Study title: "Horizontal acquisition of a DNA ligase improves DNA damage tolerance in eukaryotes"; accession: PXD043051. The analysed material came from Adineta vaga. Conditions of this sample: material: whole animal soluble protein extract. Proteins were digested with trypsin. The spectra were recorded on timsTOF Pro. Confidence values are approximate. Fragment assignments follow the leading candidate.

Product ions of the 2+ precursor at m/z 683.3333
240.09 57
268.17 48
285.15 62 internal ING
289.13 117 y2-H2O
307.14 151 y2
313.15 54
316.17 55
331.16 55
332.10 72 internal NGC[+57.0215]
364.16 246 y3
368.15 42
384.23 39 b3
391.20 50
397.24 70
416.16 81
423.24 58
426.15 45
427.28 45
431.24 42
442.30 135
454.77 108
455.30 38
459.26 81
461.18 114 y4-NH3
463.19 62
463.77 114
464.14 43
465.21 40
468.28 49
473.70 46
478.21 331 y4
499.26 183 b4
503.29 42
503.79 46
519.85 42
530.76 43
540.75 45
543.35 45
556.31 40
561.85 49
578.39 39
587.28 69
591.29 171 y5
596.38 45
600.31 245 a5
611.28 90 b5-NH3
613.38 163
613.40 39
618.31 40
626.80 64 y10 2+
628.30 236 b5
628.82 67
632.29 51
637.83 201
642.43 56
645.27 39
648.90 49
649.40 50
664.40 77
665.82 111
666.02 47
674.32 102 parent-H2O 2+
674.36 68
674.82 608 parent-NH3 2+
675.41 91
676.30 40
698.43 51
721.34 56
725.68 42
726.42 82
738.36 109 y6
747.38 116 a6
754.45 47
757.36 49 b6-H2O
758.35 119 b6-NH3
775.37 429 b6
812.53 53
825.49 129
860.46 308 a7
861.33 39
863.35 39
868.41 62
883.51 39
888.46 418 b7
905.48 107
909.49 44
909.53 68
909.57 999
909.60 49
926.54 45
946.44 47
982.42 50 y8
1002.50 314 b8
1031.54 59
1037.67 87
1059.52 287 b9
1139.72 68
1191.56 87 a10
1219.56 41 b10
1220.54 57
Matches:
- LNRDEFINGC[+57.0215]K, 0.99
Molecular formula: C57H92N18O19S | Theoretical neutral mass: 1364.6507 Da | Precursor error: +1.0 ppm | Cleavages seen: 9 of 10 | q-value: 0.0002 | Neutral mass: 1364.652 Da | Residues the ladder does not order: N2-R3